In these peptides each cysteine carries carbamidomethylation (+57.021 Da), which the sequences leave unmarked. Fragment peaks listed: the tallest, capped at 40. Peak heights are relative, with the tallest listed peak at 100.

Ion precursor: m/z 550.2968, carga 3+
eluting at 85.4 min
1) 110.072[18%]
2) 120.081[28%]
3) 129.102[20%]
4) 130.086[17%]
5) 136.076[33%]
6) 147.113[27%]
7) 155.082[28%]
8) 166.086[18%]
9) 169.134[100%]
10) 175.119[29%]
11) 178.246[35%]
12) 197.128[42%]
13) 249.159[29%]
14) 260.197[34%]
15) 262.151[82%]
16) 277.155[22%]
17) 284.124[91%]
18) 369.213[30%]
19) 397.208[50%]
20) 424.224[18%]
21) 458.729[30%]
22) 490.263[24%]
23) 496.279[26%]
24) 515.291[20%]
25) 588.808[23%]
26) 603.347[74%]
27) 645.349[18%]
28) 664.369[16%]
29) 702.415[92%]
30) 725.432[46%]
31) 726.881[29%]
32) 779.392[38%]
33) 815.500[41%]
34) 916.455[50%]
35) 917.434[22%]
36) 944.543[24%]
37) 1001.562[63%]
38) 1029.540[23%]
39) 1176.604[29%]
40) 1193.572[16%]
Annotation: y1 147.113 | y2 260.197 | y6 664.369 | y7 779.392 | y8 916.455 | y8²⁺ 458.729 | y9 1029.540 | y10 1176.604 | y10²⁺ 588.808 | y11²⁺ 645.349 | y12²⁺ 726.881 | b2 197.128 | y1-H2O 129.102 | y1-NH3 130.086 | a2 169.134 | int(YIF) 424.224 | immonium H 110.072 | immonium F 120.081 | immonium Y 136.076
Possible peptides:
1. PVYIFIHDGFAEIK, probability 0.99
PTMs: none; Molecular formula: C81H117N17O20; Calculated monoisotopic mass: 1647.8661 Da; Precursor mass error: +1.5 ppm; Intensity explained: 41%; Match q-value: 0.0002; Residues the ladder does not order: P1-V2, G9-E12

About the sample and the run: Taxonomy: Moorella thermoacetica ATCC 39073. Sample details: strain: ATCC 39073. Enzymatic digestion was performed using trypsin. The spectra come from Orbitrap Fusion Lumos, and fragmentation was by HCD.